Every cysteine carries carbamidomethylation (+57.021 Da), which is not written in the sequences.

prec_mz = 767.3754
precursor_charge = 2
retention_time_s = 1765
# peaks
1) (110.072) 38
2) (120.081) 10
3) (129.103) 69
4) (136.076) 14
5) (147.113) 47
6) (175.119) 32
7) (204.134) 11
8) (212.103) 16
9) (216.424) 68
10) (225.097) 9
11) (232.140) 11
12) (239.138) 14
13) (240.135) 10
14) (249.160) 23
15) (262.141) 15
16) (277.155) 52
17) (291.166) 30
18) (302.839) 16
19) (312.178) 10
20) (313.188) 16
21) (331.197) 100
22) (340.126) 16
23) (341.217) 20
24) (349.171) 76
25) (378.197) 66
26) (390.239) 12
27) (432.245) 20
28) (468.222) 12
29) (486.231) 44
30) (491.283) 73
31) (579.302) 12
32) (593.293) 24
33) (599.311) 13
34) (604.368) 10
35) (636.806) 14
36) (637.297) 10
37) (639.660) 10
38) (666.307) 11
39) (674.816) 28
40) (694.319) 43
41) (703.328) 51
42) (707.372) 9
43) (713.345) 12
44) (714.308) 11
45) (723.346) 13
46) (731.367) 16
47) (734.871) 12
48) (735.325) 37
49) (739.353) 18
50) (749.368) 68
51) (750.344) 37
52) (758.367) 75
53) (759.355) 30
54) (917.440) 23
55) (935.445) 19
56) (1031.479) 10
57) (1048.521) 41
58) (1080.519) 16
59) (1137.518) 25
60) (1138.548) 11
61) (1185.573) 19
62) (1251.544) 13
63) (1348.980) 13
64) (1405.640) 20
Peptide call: KGPNGYGFNLHSDK (99%)
Modifications: none; Precursor error: -0.6 ppm; Share of listed intensity explained: 47%; Backbone bonds with an ion: 11 of 13; Protein: Na(+)/H(+) exchange regulatory cofactor NHE-RF1 (Nherf1, P70441); Location: 154-167; Taxon: Mus musculus; Precursor neutral mass: 1532.736 Da; Stretches of unproven order: P3-N4, G7-F8
Identified fragments: immonium H at 110.072, immonium F at 120.081, y1-H2O at 129.103, immonium Y at 136.076, y1 at 147.113, internal PN at 212.103, internal HS at 225.097, y2 at 262.141, internal HSD at 340.126, y3 at 349.171, b9++ at 468.222, y4 at 486.231, b11++ at 593.293, y5 at 599.311, b12++ at 636.806, y12-NH3++ at 666.307, y12++ at 674.816, b13++ at 694.319, y13++ at 703.328, y6 at 713.345, p-H2O++ at 758.367, y8 at 917.440, b9 at 935.445, b10-NH3 at 1031.479, b10 at 1048.521, y9 at 1080.519, y10 at 1137.518, b11 at 1185.573, y13 at 1405.640

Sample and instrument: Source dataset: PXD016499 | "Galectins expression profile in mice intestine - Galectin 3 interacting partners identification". Sample origin: Mus musculus. Experimental condition: strain: C57BL/6; material: jejunum enterocytes. The sample was digested using trypsin. Fragmented by HCD.